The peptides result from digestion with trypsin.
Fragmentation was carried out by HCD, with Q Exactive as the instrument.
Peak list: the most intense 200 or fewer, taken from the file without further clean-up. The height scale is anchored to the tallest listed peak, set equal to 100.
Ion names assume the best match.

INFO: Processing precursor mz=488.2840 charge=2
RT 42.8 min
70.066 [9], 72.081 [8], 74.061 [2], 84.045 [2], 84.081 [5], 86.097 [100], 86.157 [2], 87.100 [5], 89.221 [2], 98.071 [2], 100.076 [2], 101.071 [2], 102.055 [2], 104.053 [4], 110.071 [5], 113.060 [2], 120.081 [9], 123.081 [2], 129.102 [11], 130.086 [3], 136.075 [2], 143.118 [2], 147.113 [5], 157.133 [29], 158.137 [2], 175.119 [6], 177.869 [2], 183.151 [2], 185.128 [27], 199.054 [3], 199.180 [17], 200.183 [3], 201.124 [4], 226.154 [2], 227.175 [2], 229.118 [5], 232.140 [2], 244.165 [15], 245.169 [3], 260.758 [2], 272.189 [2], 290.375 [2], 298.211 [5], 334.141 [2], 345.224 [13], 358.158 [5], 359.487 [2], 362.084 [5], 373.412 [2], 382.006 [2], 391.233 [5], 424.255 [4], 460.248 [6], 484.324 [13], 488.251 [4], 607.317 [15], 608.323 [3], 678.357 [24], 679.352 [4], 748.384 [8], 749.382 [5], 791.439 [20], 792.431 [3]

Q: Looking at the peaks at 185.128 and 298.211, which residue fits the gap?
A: Peak-to-peak difference 113.083; matches leucine or isoleucine (L/I), residue mass 113.084.

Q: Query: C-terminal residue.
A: R, arginine.

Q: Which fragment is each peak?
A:
86.097  immonium L/I
87.100  immonium L/I iso1
120.081  immonium F
157.133  a2
158.137  a2 iso1
175.119  y1
185.128  b2
199.180  LL-CO internal
200.183  LL-CO internal iso1
201.124  DL-CO internal
227.175  LL internal
229.118  DL internal
232.140  y2
298.211  b3
334.141  AFD internal
345.224  y3
460.248  y4
607.317  y5
608.323  y5 iso1
678.357  y6
791.439  y7

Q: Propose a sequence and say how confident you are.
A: ALLAFDLGR
Probability correct: 0.99